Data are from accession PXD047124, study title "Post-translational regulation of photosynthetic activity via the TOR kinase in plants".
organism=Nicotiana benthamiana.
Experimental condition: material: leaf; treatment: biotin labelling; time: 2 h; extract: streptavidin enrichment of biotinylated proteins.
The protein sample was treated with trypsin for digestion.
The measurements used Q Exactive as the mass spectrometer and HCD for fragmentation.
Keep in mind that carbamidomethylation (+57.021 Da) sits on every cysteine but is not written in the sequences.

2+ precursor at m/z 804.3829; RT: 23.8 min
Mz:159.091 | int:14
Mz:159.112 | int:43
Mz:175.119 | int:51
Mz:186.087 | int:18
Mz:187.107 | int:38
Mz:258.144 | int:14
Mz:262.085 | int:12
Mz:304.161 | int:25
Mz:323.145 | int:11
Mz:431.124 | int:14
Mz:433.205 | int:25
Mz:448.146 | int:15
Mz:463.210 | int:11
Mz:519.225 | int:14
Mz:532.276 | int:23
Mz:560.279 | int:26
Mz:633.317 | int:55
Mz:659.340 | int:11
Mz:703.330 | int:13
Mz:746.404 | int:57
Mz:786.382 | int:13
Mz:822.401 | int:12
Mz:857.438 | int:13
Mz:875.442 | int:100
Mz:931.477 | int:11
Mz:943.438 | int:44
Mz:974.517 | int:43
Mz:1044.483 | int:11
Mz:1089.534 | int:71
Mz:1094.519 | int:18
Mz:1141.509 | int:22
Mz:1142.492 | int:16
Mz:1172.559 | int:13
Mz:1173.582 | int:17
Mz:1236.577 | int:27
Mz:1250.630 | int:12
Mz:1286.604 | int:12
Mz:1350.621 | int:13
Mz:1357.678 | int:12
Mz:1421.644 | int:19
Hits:
1. SVANM(+15.99)DVELTVEER (0.99)
Elemental formula: C65H110N18O27S | Precursor mass error: +0.2 ppm | Intensity explained: 69% | Cleavages seen: 12 of 13 | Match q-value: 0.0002 | Measured neutral mass: 1606.751 Da
Assignments: y7+ 875.44, y9+ 1089.53, y6+ 746.40, y5+ 633.32, y1+ 175.12, y8+ 974.52, a2+ 159.11, b2+ 187.11, y10+ 1236.58, y3+ 433.21, y2+ 304.16, y4+ 532.28, y12+ 1421.64, int. AN 186.09, int. ANM(+15.99)D 448.15, b5+ 519.23, b3+ 258.14, y7-H2O+ 857.44, y11+ 1350.62, int. NM(+15.99) 262.09, b12-H2O+ 1286.60